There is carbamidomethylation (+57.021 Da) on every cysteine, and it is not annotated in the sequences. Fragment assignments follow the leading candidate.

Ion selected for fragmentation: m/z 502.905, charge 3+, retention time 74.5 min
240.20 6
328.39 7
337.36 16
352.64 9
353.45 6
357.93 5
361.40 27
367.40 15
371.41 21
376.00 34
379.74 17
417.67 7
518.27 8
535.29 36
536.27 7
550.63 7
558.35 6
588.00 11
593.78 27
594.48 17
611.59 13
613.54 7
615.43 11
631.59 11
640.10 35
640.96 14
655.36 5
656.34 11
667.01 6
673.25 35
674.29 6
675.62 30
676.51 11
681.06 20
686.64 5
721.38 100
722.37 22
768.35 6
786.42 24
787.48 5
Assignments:
y4	535.29
y5	721.38
y5++	361.40
y6++	417.67
b5	558.35
b6	673.25
b6++	337.36
b7	786.42
b10++	615.43
b11++	681.06
y4-NH3	518.27
b2-H2O	240.20
b6-H2O	655.36
b7-H2O	768.35
y4 M+1	536.27
b6 M+1	674.29
y5 M+1	722.37
b7 M+1	787.48
Putative peptide: TREGNDLWQEMK
How sure: near certain
Could also be: none
Mods: none
Molecular formula: C63H99N19O22S
Matched intensity: 52%
Protein: ATP synthase subunit beta (atpD, Q6MGM7)
Protein positions: 189-200
Taxon: Bdellovibrio bacteriovorus
Precursor neutral mass: 1505.693 Da

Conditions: Sample conditions: organism: Bdellovibrio bacteriovorus; material: cells; extract: sucrose gradient top fraction (soluble cytosolic proteins); method: LTQ Orbitrap Velos, CID, 120 min stepped gradient. The enzyme used for digestion was trypsin. Fragmentation method: CID. Fragment m/z values are accurate only to about 0.5.